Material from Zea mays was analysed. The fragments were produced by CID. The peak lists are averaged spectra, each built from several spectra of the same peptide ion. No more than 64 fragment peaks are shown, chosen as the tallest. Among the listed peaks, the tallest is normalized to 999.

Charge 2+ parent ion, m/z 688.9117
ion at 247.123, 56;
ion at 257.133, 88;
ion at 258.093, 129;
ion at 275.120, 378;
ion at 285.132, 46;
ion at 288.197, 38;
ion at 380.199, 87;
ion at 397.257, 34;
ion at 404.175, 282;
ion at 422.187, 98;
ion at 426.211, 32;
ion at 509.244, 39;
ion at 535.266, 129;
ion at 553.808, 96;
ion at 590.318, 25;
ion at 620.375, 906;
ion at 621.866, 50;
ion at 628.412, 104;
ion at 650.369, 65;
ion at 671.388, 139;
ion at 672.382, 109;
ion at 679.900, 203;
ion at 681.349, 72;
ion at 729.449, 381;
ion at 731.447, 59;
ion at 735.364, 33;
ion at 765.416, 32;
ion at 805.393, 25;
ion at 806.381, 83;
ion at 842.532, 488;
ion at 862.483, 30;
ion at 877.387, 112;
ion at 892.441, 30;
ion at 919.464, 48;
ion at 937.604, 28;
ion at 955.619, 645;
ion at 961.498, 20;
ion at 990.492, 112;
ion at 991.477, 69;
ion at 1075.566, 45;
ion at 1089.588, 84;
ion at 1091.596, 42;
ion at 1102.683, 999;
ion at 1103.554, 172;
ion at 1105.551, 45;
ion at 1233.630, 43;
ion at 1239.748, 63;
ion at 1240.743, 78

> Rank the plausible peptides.
1) HHFLLTLQVLR (prob. 99%)

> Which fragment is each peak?
288.20	y2
628.41	y5
729.45	y6
842.53	y7
955.62	y8
1102.68	y9
1239.75	y10
620.38	y10++
275.12	b2
422.19	b3
535.27	b4
862.48	b7
1089.59	b9
937.60	y8-H2O
404.18	b3-H2O
247.12	a2
679.90	precursor-H2O++
257.13	int(HF-CO)
285.13	int(HF)
1240.74	y10 13C

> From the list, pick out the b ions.
b2, b3, b4, b7 and b9.